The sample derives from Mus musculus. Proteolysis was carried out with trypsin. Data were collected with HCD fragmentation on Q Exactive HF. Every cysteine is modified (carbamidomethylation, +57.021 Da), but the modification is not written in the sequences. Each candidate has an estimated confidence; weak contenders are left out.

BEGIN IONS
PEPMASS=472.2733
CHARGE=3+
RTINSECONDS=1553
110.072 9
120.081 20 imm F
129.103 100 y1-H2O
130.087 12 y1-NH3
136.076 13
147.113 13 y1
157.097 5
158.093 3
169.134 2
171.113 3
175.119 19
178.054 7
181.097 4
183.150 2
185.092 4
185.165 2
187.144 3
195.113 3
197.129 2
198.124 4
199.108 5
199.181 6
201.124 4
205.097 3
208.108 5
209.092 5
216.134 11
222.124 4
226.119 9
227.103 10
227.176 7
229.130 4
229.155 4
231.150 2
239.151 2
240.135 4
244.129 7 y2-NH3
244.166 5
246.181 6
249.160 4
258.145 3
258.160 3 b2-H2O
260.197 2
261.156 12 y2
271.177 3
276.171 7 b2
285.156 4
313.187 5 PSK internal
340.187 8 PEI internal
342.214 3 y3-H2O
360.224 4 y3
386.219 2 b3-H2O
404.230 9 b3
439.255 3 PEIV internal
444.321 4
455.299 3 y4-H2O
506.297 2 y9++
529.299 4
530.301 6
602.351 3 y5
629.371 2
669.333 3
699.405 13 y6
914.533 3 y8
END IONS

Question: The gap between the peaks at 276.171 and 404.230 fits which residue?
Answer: Spacing 128.059 -> glutamine (Q), residue mass 128.059.

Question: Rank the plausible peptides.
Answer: FKQPSKPEIVNK
Estimated probability: 0.99
Close rivals: none found

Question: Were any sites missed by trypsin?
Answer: Cleavage was missed after K2, for a total of 1.